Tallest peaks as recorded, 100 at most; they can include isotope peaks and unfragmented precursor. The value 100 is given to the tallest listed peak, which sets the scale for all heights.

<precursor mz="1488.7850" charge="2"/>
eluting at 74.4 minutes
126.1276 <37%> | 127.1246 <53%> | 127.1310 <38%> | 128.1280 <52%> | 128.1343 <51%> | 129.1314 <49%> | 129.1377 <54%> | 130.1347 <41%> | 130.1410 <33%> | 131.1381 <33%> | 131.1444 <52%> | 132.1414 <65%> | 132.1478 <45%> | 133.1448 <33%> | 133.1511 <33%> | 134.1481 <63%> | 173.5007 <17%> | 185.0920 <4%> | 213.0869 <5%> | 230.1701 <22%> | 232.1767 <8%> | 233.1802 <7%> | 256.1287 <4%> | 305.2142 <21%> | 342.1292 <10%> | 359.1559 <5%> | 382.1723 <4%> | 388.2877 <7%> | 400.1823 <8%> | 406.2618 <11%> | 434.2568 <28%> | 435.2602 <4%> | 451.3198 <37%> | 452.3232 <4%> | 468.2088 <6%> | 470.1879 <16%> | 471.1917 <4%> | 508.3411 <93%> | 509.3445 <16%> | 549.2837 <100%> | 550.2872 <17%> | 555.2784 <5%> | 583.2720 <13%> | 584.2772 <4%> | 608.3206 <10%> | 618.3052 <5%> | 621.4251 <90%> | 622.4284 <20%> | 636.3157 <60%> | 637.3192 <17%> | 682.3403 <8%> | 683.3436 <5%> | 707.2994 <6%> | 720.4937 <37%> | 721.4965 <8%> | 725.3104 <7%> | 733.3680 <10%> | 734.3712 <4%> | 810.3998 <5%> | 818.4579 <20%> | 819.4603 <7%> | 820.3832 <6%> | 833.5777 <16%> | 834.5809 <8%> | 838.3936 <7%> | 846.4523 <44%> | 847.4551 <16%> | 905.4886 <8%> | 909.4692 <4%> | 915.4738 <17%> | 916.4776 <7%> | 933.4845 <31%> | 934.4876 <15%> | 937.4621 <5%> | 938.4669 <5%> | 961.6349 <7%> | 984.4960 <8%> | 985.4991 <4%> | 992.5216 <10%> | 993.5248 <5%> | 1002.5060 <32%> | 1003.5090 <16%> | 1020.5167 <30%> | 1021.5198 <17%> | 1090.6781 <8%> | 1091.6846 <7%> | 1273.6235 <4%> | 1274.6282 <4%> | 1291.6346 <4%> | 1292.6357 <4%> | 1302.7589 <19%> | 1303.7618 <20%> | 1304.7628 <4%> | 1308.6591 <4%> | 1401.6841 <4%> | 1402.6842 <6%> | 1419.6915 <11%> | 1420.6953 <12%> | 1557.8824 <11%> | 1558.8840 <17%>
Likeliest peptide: [TMTpro]-EDSPLSSPSSQPGTPDEQLVLGK[TMTpro]
Conf.: 0.99
Modified residues: a TMTpro tag on the N-terminus and a TMTpro tag on K23
Elemental formula: C116[13C]14H212N28[15N]4O46
Monoisotopic mass: 2975.5585 Da
Precursor mass error: -1.0 ppm
Protein: Ermin (Ermn, Q5RJL0)
Location: 222-244
Protein's organism: Rattus norvegicus
Measured neutral mass: 2975.555 Da
Order not fixed by the main ion series: P8-S10, P12-T14, P15-D16
Fragment matches: 126.1276 is reporter, 127.1246 is reporter, 127.1310 is reporter, 128.1280 is reporter, 128.1343 is reporter, 129.1314 is reporter, 129.1377 is reporter, 130.1347 is reporter, 130.1410 is reporter, 131.1381 is reporter, 131.1444 is reporter, 132.1414 is reporter, 132.1478 is reporter, 133.1448 is reporter, 133.1511 is reporter, 134.1481 is reporter, 185.0920 is SP internal, 213.0869 is PD internal, 256.1287 is PGT internal, 305.2142 is cleaved tag, 342.1292 is PDE internal, 359.1559 is SSPS internal, 400.1823 is PSSQ internal, 406.2618 is a1, 434.2568 is b1, 435.2602 is b1 iso1, 451.3198 is y1, 452.3232 is y1 iso1, 468.2088 is PGTPD internal, 470.1879 is PDEQ internal, 471.1917 is PDEQ internal iso1, 508.3411 is y2, 509.3445 is y2 iso1, 549.2837 is b2, 550.2872 is b2 iso1, 583.2720 is PDEQL internal, 584.2772 is PDEQL internal iso1, 608.3206 is a3, 618.3052 is b3-H2O, 621.4251 is y3, 622.4284 is y3 iso1, 636.3157 is b3, 637.3192 is b3 iso1, 682.3403 is PDEQLV internal, 683.3436 is PDEQLV internal iso1, 720.4937 is y4, 721.4965 is y4 iso1, 733.3680 is b4, 734.3712 is b4 iso1, 818.4579 is a5, 819.4603 is a5 iso1, 833.5777 is y5, 834.5809 is y5 iso1, 846.4523 is b5, 847.4551 is b5 iso1, 905.4886 is a6, 915.4738 is b6-H2O, 916.4776 is b6-H2O iso1, 933.4845 is b6, 934.4876 is b6 iso1, 961.6349 is y6, 992.5216 is a7, 993.5248 is a7 iso1, 1002.5060 is b7-H2O, 1003.5090 is b7-H2O iso1, 1020.5167 is b7, 1021.5198 is b7 iso1, 1090.6781 is y7, 1091.6846 is y7 iso1, 1273.6235 is b10-H2O, 1274.6282 is b10-H2O iso1, 1291.6346 is b10, 1292.6357 is b10 iso1, 1302.7589 is y9, 1303.7618 is y9 iso1, 1304.7628 is y9 iso2, 1401.6841 is b11-H2O, 1402.6842 is b11-H2O iso1, 1419.6915 is b11, 1420.6953 is b11 iso1, 1557.8824 is y12, 1558.8840 is y12 iso1

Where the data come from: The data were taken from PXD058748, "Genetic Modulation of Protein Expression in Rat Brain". Taxonomy: Rattus norvegicus. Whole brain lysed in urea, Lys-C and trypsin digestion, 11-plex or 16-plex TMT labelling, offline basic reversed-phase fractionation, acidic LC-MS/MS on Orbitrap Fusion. Recorded for this sample: material: whole brain. The proteins underwent trypsin digestion. Peptides were fragmented with HCD and the spectra were recorded on Orbitrap Fusion.